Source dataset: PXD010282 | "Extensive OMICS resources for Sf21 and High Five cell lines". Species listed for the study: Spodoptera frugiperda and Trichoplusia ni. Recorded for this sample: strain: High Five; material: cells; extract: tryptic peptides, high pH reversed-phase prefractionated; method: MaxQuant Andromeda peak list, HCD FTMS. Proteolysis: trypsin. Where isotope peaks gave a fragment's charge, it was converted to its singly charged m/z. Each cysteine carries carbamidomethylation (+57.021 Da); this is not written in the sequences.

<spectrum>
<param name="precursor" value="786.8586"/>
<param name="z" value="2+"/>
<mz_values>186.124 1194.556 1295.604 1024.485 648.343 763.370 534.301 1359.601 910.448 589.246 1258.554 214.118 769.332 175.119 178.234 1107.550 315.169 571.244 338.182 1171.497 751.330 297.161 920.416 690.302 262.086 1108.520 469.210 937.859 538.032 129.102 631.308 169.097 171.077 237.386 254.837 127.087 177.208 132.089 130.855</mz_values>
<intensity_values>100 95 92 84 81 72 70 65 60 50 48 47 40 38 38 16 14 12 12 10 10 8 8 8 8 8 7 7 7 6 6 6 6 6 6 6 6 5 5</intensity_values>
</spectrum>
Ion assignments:
175.12,y1 +R
338.18,y2 +Y
534.30,y4 +PV
648.34,y5 +N
763.37,y6 +D
910.45,y7 +F
1024.49,y8 +N
1258.55,y10 +SM[Oxidation]
1359.60,y11 +T
214.12,b2 +NV
315.17,b3 +T
631.31,y5-NH3
1194.56,y10-CH4SO
1295.60,y11-CH4SO
297.16,b3-H2O
186.12,a2
262.09,internal M[Oxidation]N
Best match: NVTSM[Oxidation]NFDNPVYR (confident)
PTMs: oxidation on M5 | Calculated mass: 1571.7038 Da | Precursor error: -0.8 ppm | Matched intensity: 77% | Cleavages seen: 9 of 12 | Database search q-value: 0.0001 | Residues the ladder does not order: N1-V2, S4-M5, P10-V11